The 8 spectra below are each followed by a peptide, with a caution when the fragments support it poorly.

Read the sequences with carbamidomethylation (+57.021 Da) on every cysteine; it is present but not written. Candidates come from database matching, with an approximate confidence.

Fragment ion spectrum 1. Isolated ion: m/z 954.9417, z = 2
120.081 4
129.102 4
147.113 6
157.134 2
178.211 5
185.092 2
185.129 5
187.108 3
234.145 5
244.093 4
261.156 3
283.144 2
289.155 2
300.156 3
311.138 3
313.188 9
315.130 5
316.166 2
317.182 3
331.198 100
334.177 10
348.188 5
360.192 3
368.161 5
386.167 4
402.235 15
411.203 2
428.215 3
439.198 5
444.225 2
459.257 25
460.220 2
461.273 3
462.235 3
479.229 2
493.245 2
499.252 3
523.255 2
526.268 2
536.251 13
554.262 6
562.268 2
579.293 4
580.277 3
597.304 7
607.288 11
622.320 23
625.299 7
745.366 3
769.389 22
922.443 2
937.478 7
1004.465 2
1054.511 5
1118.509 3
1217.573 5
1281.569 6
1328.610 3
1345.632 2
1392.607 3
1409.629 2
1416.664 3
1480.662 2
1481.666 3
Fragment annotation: none
Likeliest peptide: none found

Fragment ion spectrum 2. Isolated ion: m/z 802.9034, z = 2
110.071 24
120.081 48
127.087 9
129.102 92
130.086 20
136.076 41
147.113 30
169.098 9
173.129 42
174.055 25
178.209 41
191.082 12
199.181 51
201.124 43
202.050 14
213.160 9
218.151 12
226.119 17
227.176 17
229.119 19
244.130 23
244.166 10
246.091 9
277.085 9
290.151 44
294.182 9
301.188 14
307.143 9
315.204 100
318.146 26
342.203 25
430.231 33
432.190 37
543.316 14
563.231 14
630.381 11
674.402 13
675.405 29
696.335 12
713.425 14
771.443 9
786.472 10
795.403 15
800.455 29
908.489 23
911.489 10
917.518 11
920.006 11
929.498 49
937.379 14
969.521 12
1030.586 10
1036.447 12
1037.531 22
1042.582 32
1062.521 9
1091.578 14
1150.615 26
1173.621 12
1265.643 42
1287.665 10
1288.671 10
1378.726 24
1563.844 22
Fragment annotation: 129.102 (y_1-H2O); 130.086 (y_1-NH3); 147.113 (y_1); 201.124 (y_2-NH3); 218.151 (y_2); 315.204 (y_3); 342.203 (IID internal); 430.231 (y_4); 543.316 (y_5); 563.231 (b_4); 713.425 (y_7); 800.455 (y_8); 911.489 (y_9-H2O); 929.498 (y_9); 1042.582 (y_10)
Likeliest peptide: W[+15.9949]VNM[+15.9949]IESGIIDPAK
How sure: 0.99
Alternatives: none close
Calculated monoisotopic mass: 1603.7916 Da
Matched intensity: 35%
Residues whose order the peaks leave open: W1-M4, G8-I9

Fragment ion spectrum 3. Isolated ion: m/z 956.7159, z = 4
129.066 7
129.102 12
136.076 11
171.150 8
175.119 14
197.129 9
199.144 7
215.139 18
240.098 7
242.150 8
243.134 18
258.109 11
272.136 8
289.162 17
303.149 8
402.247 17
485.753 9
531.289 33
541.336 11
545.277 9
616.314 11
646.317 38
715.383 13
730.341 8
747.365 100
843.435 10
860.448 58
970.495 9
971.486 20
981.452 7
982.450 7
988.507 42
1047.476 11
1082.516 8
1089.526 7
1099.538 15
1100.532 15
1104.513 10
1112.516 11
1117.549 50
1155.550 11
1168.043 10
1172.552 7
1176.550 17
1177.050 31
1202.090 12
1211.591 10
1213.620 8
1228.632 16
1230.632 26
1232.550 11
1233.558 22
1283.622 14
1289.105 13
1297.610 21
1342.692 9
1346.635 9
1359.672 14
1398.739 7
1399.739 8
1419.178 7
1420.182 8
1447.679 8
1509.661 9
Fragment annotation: none
Likeliest peptide: none found

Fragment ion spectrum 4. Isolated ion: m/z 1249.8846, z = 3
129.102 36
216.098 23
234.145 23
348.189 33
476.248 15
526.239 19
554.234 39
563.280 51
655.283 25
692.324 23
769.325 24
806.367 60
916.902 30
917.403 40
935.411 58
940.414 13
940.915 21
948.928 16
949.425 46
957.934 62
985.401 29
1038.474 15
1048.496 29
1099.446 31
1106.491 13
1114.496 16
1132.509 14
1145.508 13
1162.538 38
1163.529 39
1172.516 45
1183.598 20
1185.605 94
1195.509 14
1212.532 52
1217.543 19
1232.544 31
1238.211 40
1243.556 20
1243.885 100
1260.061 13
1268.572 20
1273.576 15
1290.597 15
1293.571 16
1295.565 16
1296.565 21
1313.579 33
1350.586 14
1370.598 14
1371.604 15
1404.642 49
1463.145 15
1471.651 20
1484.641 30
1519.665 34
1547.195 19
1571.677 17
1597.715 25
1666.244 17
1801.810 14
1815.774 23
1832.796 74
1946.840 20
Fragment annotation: 129.102 (y_1-H2O); 216.098 (b_2); 234.145 (y_2); 348.189 (y_3); 476.248 (y_4); 526.239 (a_5); 554.234 (b_5); 563.280 (y_5); 655.283 (b_6); 692.324 (y_6); 769.325 (b_7); 806.367 (y_7); 916.902 (y_16^2+); 917.403 (y_8-H2O); 935.411 (y_8); 949.425 (b_18-H2O^2+); 985.401 (b_9); 1048.496 (y_9); 1099.446 (b_10); 1132.509 (y_20^2+); 1145.508 (y_10-NH3); 1162.538 (y_10); 1163.529 (y_10 13C); 1172.516 (b_22^2+); 1195.509 (b_11-NH3); 1212.532 (b_11); 1243.885 (prec-H2O^3+); 1268.572 (y_23^2+); 1273.576 (y_11-NH3); 1290.597 (y_11); 1295.565 (b_12-H2O); 1296.565 (b_12-H2O 13C); 1313.579 (b_12); 1350.586 (b_25^2+); 1370.598 (b_13); 1371.604 (b_13 13C); 1404.642 (y_12); 1471.651 (b_27^2+); 1484.641 (b_14); 1519.665 (y_13); 1547.195 (y_28^2+); 1571.677 (b_15); 1597.715 (y_29^2+); 1666.244 (y_30^2+); 1815.774 (y_16-NH3); 1832.796 (y_16)
Likeliest peptide: NTSNHTNSENLTGNSTKN[+0.9840]PSEN[+0.9840]NQNLENESQNSK
How sure: 0.50
Alternatives: NTSNHTNSENLTGNSTKNPSEN[+0.9840]NQNLENESQNSK at M+1 - 0.30; NTSNHTNSENLTGNSTKNPSENN[+0.9840]QNLENESQNSK at M+1 - 0.05

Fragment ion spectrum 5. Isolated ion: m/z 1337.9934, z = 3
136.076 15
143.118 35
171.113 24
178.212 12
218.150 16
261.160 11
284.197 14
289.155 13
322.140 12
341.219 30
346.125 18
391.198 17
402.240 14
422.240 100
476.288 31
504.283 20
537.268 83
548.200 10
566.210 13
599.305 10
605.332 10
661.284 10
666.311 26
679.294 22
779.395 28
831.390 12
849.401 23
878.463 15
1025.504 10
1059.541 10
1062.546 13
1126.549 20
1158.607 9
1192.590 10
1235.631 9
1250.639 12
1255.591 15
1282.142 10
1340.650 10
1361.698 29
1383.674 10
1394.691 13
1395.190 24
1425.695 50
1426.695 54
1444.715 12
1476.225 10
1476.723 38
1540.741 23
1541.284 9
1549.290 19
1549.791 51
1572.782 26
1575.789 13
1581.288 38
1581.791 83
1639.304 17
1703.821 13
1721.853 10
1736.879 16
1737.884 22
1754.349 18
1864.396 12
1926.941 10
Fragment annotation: 136.076 (imm. Y); 143.118 (a_2); 171.113 (b_2); 218.150 (y_2); 284.197 (b_3); 322.140 (GYT internal); 341.219 (b_4); 346.125 (TED internal); 422.240 (y_4); 476.288 (a_5); 504.283 (b_5); 537.268 (y_5); 599.305 (PIVSSD internal); 605.332 (b_6); 666.311 (y_6); 779.395 (y_7); 831.390 (b_8-H2O); 849.401 (b_8); 878.463 (y_8); 1025.504 (y_9); 1059.541 (b_10); 1062.546 (y_10-CH4SO); 1126.549 (y_10); 1158.607 (b_11); 1255.591 (y_11); 1361.698 (y_13-CH4SO); 1383.674 (y_26^2+); 1425.695 (y_13); 1426.695 (y_13 13C); 1444.715 (y_28-CH4SO^2+); 1476.723 (y_28^2+); 1540.741 (y_14); 1549.791 (y_30-CH4SO^2+); 1572.782 (y_30-H2O^2+); 1575.789 (y_15-CH4SO); 1581.791 (y_30^2+); 1639.304 (y_31^2+); 1703.821 (y_32^2+); 1754.349 (y_33^2+); 1864.396 (y_35^2+); 1926.941 (y_18)
Likeliest peptide: GILGYTEDPIVSSDIKGN[+0.9840]SHSSIVDGLETM[+15.9949]VLEN[+0.9840]GFAK at M+1
How sure: 0.45
Alternatives: GILGYTEDPIVSSDIKGNSHSSIVDGLETM[+15.9949]VLEN[+0.9840]GFAK at M+2 - 0.45
The extra dalton could be deamidation or an isotope peak.

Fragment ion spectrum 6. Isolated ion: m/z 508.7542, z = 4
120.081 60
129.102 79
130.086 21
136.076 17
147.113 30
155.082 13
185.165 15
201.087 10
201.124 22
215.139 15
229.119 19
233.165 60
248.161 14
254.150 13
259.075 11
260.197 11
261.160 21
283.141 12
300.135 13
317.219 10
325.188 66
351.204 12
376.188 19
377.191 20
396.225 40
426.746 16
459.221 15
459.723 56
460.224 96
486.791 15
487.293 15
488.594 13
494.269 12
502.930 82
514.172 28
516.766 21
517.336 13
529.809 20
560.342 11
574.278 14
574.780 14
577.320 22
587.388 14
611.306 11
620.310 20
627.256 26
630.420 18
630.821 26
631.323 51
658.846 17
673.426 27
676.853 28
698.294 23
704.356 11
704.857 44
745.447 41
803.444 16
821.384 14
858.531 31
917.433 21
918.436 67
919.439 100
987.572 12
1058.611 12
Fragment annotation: 129.102 (y_1-H2O); 130.086 (y_1-NH3); 147.113 (y_1); 260.197 (y_2); 514.172 (b_4); 517.336 (y_4); 529.809 (y_9^2+); 627.256 (b_5); 630.420 (y_5); 658.846 (y_11-NH3^2+); 698.294 (b_6); 745.447 (y_6); 858.531 (y_7); 987.572 (y_8); 1058.611 (y_9)
Likeliest peptide: NM[+15.9949]HDLAQM[+15.9949]AEIDLEKIK at M+1
How sure: 0.99
Alternatives: none close
Calculated monoisotopic mass: 2029.9813 Da
Matched intensity: 22%
Residues whose order the peaks leave open: N1-D4, Q7-M8, E14-K15

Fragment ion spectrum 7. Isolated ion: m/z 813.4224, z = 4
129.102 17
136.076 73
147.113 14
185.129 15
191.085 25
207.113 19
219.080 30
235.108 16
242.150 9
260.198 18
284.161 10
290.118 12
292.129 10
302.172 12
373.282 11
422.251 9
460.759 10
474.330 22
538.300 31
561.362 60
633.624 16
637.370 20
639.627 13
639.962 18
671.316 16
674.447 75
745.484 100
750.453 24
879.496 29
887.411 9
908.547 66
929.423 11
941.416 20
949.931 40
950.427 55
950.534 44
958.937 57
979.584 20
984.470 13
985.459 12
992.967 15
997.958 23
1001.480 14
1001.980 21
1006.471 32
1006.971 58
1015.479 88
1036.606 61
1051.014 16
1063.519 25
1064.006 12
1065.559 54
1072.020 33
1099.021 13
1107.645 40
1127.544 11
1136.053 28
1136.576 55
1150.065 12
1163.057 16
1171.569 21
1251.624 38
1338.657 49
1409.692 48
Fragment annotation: none
Likeliest peptide: none found

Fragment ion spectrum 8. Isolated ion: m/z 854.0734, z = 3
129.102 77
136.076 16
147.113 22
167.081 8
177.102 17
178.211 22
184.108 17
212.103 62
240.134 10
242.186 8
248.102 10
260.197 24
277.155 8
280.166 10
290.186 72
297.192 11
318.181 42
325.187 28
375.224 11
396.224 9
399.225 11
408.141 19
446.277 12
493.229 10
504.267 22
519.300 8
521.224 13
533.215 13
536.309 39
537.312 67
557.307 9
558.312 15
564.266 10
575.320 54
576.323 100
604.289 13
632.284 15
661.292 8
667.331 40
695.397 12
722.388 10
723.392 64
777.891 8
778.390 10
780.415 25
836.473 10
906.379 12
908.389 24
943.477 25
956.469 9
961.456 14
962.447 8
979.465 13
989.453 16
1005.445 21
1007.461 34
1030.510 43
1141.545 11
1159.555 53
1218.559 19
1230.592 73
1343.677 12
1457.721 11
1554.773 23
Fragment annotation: 129.102 (y_1-H2O); 136.076 (imm. Y); 147.113 (y_1); 242.186 (y_2-H2O); 260.197 (y_2); 325.187 (PNI internal); 375.224 (y_3); 396.224 (PNIA internal); 408.141 (YED internal); 493.229 (ESYL internal); 504.267 (y_4); 521.224 (LYED internal); 667.331 (y_5); 777.891 (y_13^2+); 778.390 (y_13^2+ 13C); 780.415 (y_6); 943.477 (y_7); 1030.510 (y_8); 1141.545 (y_9-H2O); 1159.555 (y_9); 1230.592 (y_10); 1343.677 (y_11); 1457.721 (y_12); 1554.773 (y_13)
Likeliest peptide: N[+0.9840]DKW[+15.9949]TGWVPNIAESYLYEDIK at M+2
How sure: 0.35
Alternatives: NDKW[+15.9949]TGWVPNIAESYLYEDIK at M+3 - 0.35; NDKW[+15.9949]TGWVPN[+0.9840]IAESYLYEDIK at M+2 - 0.10; NDKWTGW[+15.9949]VPNIAESYLYEDIK at M+3 - 0.05

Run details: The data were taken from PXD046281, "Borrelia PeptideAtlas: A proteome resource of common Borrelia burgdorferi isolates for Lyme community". In terms of species, the sample is from Borreliella burgdorferi.